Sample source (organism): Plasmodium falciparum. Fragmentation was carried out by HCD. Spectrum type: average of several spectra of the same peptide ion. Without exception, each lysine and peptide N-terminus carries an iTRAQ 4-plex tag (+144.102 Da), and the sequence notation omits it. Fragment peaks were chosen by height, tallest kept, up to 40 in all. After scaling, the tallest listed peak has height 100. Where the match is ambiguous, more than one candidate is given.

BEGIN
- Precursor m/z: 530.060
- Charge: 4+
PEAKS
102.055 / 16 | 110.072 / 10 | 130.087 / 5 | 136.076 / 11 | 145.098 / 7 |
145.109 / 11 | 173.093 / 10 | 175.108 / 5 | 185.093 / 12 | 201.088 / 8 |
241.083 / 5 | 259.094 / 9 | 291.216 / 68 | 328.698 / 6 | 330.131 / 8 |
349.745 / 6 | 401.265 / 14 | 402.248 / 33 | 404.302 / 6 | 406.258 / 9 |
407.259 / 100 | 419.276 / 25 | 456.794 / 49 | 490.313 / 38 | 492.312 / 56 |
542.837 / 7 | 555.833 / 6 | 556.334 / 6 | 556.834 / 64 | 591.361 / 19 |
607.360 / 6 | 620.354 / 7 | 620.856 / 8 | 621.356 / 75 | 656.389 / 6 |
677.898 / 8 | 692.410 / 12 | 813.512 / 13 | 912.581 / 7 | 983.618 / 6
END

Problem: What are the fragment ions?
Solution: 102.055 [E immonium], 145.098 [internal AT-CO], 145.109 [whole tag], 173.093 [internal AT], 201.088 [internal AE], 241.083 [internal EE-H2O], 259.094 [internal EE], 291.216 [y1], 330.131 [internal AEE], 349.745 [b4(2+)], 401.265 [y2-H2O], 402.248 [y2-NH3], 407.259 [b5(2+)], 419.276 [y2], 456.794 [b6(2+)], 490.313 [y3], 492.312 [b7(2+)], 556.834 [b8(2+)], 591.361 [y4], 621.356 [b9(2+)], 677.898 [b10(2+)], 692.410 [y5], 813.512 [b5], 912.581 [b6], 983.618 [b7]

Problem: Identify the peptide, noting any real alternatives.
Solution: KLPADVAEELATTAQK
How sure: very strong, 99%